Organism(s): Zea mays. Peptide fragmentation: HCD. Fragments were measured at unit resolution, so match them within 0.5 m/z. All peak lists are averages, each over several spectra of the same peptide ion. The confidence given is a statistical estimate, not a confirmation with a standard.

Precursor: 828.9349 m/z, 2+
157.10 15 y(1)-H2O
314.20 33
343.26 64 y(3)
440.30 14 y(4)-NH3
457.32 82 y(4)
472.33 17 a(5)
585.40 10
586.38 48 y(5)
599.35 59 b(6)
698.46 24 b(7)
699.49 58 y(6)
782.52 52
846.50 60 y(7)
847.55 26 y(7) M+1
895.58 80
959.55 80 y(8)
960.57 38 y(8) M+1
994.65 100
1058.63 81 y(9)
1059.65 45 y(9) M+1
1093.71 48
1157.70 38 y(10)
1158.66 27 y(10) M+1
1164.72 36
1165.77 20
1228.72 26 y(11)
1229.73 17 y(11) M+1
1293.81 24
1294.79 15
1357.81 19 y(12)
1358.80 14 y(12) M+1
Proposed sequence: DAIEAVVLM(ox)IENPAR (prob. 0.99)
PTMs: oxidation on M9; Theoretical neutral mass: 1655.8553 Da; Explained intensity: 67%; Bonds covered: 10 of 14